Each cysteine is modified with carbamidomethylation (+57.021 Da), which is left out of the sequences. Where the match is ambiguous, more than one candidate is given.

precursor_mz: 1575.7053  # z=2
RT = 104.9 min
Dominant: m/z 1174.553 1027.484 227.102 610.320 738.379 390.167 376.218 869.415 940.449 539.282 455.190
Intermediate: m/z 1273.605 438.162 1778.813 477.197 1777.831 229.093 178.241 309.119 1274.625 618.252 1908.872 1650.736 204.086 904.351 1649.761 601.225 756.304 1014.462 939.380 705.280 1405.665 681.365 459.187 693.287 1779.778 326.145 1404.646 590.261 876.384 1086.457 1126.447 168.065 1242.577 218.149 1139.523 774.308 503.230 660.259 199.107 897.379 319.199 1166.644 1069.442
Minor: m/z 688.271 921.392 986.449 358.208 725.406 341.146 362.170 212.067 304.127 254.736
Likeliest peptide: NNPEYSSFFGVMGASSAMVFSAMGAAYGTAK
Posterior probability: 99%
Mods: none; Precursor mass error: +0.9 ppm; Backbone bonds with an ion: 23 of 30; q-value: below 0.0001; Measured neutral mass: 3149.396 Da
Peaks accounted for: 199.11 = PE-CO internal; 212.07 = b2-NH3; 218.15 = y2; 227.10 = PE internal; 229.09 = b2; 309.12 = b3-NH3; 319.20 = y3; 326.15 = b3; 341.15 = NPE internal; 358.21 = y4-H2O; 376.22 = y4; 390.17 = PEY internal; 438.16 = b4-NH3; 455.19 = b4; 477.20 = PEYS internal; 539.28 = y5; 601.23 = b5-NH3; 610.32 = y6; 618.25 = b5; 681.37 = y7; 705.28 = b6; 738.38 = y8; 774.31 = b7-H2O; 869.42 = y9; 939.38 = b8; 940.45 = y10; 1027.48 = y11; 1069.44 = b9-NH3; 1086.46 = b9; 1126.45 = b10-NH3; 1174.55 = y12; 1273.61 = y13; 1404.65 = y14; 1649.76 = y17; 1777.83 = y19; 1908.87 = y20

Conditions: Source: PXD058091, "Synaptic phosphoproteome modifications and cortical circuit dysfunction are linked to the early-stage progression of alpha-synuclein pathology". The specimen is from Mus musculus. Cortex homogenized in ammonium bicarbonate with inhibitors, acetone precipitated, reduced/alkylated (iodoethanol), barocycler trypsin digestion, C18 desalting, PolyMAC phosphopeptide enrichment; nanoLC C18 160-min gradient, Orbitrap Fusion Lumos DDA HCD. Sample details: strain: C57; material: sensorimotor cortex homogenate; treatment: alpha-synuclein preformed fibrils; time: 3 months post-injection; extract: phosphopeptide enrichment (PolyMAC). For digestion, trypsin was used. The instrument was Orbitrap Fusion Lumos, and the fragmentation method was HCD.